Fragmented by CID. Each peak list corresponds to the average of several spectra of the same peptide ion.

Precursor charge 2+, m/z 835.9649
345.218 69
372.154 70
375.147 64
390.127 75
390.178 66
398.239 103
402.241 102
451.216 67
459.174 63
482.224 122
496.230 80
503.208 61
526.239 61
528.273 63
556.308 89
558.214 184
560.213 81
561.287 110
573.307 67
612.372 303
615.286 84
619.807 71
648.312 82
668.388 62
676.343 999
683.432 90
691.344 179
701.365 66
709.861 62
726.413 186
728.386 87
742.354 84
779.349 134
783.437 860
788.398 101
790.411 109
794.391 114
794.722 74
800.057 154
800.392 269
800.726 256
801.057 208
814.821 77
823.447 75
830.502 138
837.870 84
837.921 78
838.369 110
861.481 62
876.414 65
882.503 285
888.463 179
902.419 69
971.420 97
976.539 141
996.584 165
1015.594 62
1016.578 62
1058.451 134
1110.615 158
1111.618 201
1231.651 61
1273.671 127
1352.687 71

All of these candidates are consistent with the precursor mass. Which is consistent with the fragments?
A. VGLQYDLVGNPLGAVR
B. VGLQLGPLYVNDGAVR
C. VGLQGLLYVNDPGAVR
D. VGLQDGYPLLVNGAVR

Choose A, VGLQYDLVGNPLGAVR.

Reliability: confident
Fragment matches:
y8: 783.437
y6: 612.372
y9: 882.503
y11 iso1: 1111.618
y7: 726.413
b8: 888.463
y11: 1110.615
y12: 1273.671
b5: 561.287
b4: 398.239
y4: 402.241
y3: 345.218
y13++: 701.365